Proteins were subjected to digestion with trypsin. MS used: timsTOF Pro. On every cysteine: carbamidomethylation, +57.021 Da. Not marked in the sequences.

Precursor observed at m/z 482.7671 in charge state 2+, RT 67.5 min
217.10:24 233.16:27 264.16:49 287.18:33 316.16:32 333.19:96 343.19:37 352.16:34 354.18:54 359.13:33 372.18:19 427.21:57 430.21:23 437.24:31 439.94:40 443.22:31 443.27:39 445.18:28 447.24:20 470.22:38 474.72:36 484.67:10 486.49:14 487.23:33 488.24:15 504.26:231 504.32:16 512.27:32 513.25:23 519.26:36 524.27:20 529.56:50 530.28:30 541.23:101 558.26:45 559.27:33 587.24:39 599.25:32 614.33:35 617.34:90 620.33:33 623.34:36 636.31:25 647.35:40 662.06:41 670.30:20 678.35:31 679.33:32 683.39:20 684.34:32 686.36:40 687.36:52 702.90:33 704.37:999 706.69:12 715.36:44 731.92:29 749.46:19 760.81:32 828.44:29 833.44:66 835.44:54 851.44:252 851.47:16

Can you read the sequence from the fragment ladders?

The neutral mass of the precursor (m/z 482.7671, 2+) is 963.520 Da.

y series, reading in from the C-terminus, initial value water plus a proton (19.018):
y2 333.19: +314.17 = a gap that could be K + W
y3 447.24: +114.05 = N
y4 504.26: +57.02 = G
y5 617.34: +113.08 = L/I
y6 704.37: +87.03 = S
y7 851.44: +147.07 = F
Gap from the last y ion to MH+: 113.09 = L/I

Putting the steps together: LFSLGN<gap 314.17>. This is not a full sequence. Each L may be isoleucine.

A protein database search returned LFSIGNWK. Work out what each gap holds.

314.17: WK, 314.174 by calculation
Peptide mass: 963.518 Da (calculated).

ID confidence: 99%
Peak assignments:
mz,ion
233.16,a2
333.19,y2
430.21,y3-NH3
443.27,b4-H2O
447.24,y3
487.23,y4-NH3
504.26,y4
614.33,b6-H2O
617.34,y5
686.36,y6-H2O
687.36,y6-NH3
704.37,y6
833.44,y7-H2O
851.44,y7